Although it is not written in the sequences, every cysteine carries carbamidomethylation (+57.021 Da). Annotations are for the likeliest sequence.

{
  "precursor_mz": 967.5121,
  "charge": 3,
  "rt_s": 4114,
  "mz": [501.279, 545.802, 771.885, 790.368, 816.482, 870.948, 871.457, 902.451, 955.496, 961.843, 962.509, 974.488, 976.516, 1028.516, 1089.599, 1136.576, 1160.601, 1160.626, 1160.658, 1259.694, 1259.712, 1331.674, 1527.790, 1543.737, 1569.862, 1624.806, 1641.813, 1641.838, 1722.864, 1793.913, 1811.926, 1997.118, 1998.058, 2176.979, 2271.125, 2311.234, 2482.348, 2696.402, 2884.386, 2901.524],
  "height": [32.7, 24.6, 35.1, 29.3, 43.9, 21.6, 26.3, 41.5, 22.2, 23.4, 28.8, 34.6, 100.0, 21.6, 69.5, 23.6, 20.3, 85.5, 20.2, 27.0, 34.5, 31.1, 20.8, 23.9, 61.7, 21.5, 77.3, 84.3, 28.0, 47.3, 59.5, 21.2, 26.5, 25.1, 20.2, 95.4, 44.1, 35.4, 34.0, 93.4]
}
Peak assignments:
* 816.482 = y(8)+
* 976.516 = y(9)+ +C
* 1089.599 = y(10)+ +L
* 1160.626 = y(11)+ +A
* 1259.694 = y(12)+ +V
* 1569.862 = y(15)+ +PNV
* 1998.058 = y(19)+
* 2311.234 = y(22)+ +AEL
* 790.368 = b(9)+
* 974.488 = b(11)+ +LA
* 1331.674 = b(14)+ +DKN
* 771.885 = b(16)++ +PN
* 1641.813 = b(17)+ +V
* 870.948 = b(18)++ +V
* 1811.926 = b(19)+ +A
* 2271.125 = b(23)+
* 955.496 = y(18)-NH3++
* 1624.806 = b(17)-NH3+
* 1722.864 = b(18)-H2O+
* 1793.913 = b(19)-H2O+
* 961.843 = precursor-NH3+++
* 871.457 = b(18)++ M+1
Match: SGFGAGLAELADKNPNVVALCADLIGSLK
Probability: 90%
Chemical formula: C127H210N34O41S
Monoisotopic mass: 2899.5113 Da
Error: +1.1 ppm
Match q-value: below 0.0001
Precursor neutral mass: 2899.514 Da

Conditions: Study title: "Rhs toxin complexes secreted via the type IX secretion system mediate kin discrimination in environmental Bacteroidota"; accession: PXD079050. The biological source of the sample is Chryseobacterium nematophagum. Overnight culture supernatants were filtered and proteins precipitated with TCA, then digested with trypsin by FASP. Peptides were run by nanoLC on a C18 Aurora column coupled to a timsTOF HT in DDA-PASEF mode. The sample: material: culture supernatant (secreted proteins); time: overnight culture; extract: TCA precipitation. Protein cleavage by trypsin. Measured on timsTOF HT.